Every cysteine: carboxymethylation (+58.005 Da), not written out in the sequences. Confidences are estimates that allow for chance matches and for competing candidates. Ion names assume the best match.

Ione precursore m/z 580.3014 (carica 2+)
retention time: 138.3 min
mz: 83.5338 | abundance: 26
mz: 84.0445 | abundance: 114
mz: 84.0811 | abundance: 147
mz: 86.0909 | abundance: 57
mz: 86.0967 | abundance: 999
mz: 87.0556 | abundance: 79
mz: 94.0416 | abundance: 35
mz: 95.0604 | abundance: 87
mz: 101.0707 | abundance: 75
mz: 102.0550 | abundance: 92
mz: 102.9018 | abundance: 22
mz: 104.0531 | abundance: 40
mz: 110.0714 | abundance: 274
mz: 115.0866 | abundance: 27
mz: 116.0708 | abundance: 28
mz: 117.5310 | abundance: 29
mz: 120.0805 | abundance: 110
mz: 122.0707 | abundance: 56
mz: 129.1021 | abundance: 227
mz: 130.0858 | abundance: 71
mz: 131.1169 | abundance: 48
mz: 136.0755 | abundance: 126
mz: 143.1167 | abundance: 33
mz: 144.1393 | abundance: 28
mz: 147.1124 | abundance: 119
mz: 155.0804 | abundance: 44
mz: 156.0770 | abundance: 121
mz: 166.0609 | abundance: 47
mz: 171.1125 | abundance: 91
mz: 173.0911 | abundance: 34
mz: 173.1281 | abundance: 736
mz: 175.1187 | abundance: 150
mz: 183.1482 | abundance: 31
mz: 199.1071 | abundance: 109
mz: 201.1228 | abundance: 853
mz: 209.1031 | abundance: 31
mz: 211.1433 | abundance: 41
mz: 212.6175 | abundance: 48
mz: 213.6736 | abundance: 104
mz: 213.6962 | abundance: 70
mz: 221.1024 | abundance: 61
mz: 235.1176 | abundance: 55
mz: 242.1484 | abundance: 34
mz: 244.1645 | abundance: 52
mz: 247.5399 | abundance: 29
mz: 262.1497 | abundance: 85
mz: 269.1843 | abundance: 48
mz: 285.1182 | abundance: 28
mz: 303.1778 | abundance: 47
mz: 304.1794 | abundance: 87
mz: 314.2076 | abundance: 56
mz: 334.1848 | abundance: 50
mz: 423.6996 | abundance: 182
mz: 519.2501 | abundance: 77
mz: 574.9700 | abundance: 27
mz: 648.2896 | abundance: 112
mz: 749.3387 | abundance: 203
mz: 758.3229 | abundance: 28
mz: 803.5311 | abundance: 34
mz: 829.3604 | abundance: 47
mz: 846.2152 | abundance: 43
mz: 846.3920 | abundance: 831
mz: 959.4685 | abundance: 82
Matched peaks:
mz,ion
175.1187,y1 +R
262.1497,y2 +S
519.2501,y4 +QE
648.2896,y5 +E
749.3387,y6 +T
846.3920,y7 +P
423.6996,y7++
959.4685,y8 +L
201.1228,b2 +SL
314.2076,b3 +L
829.3604,y7-NH3
173.1281,a2
171.1125,int. PT-CO
183.1482,int. LP-CO
199.1071,int. PT
211.1433,int. LP
84.0445,immonium E-H2O
86.0967,immonium L/I
101.0707,immonium Q
102.0550,immonium E
Possible identities:
#1 SLLPTEQESR | 99%
Elemental formula: C48H82N14O19
Monoisotopic mass: 1158.5881 Da
Mass error: +0.2 ppm
Explained intensity: 64%
Bonds covered: 7 of 9
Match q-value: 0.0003
Precursor neutral mass: 1158.588 Da

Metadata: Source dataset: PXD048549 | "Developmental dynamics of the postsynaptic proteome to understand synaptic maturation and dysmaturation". The study covers Callithrix jacchus and Mus musculus. Postsynaptic density purified by differential and sucrose gradient centrifugation; reduction, carboxymethylation, desalting, trypsin digestion; nano-LC C18 250 min gradient on Q Exactive HF-X, positive mode, top-10 data-dependent acquisition, label-free quantification. Recorded for this sample: health: normal; time: adult; extract: postsynaptic density fraction. Proteins were cut into peptides with trypsin. Acquired on Q Exactive HF-X with HCD.